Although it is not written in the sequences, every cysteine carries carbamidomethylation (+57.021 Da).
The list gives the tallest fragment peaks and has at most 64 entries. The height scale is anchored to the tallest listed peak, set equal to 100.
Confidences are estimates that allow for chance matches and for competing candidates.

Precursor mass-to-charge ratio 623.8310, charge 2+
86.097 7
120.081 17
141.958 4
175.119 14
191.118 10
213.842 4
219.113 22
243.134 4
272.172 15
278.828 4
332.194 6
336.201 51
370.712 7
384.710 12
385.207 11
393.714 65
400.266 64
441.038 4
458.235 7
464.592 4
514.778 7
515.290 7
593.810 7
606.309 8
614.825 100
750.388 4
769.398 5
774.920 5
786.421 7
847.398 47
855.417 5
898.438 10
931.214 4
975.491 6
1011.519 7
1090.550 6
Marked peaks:
| m/z | ion |
|---|---|
| 175.119 | y1 +R |
| 272.172 | y2 +P |
| 400.266 | y3 +K |
| 515.290 | y4 +D |
| 336.201 | y5^2 +R |
| 786.421 | y6 +N(+0.98) |
| 393.714 | y6^2 |
| 458.235 | y7^2 +E |
| 514.778 | y8^2 +L |
| 219.113 | b2 +FA |
| 332.194 | b3 +L |
| 847.398 | b7 |
| 975.491 | b8 +K |
| 769.398 | y6-NH3 |
| 384.710 | y6-H2O^2 |
| 898.438 | y7-NH3 |
| 1011.519 | y8-NH3 |
| 191.118 | a2 |
| 614.825 | precursor-H2O^2 |
| 243.134 | int(LE) |
| 86.097 | immonium L/I |
| 120.081 | immonium F |
Ranking:
1. FALEN(+0.98)RDKPR: very high
Modifications: deamidation on N5 | Elemental formula: C54H87N17O17 | Calculated mass: 1245.6466 Da | Explained intensity: 86% | Neutral mass: 1245.647 Da

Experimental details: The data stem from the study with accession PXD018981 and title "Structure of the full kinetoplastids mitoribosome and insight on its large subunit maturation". Species in the dataset: Leishmania tarentolae and Trypanosoma cruzi cruzi. Digestion was done with trypsin. Mass spectrometer: Q Exactive.